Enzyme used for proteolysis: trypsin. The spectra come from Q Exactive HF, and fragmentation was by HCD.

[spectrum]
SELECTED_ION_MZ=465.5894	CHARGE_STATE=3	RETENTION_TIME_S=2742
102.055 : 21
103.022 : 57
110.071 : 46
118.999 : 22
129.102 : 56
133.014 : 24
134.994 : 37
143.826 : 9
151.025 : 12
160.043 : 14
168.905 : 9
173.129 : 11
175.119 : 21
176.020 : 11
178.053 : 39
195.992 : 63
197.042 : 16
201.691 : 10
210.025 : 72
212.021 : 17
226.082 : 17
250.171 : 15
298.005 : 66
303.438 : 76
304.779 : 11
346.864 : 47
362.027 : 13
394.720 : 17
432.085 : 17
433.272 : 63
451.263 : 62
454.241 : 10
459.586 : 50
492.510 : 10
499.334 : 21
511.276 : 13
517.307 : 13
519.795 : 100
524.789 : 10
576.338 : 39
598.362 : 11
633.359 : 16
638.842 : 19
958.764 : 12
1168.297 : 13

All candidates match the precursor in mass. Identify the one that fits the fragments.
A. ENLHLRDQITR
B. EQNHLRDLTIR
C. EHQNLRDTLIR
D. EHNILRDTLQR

A, which is ENLHLRDQITR. Matched ions (b and y): 7 for A, 2 for B, 2 for C and 5 for D.

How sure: confident
Identified fragments: 175.119 [y1], 517.307 [y4], 394.720 [y6^2+], 451.263 [y7^2+], 519.795 [y8^2+], 346.864 [y8^3+], 576.338 [y9^2+], 633.359 [y10^2+], 511.276 [y8-17^2+], 226.082 [b2-18], 102.055 [a1], 459.586 [p-18^3+], 110.071 [H immonium]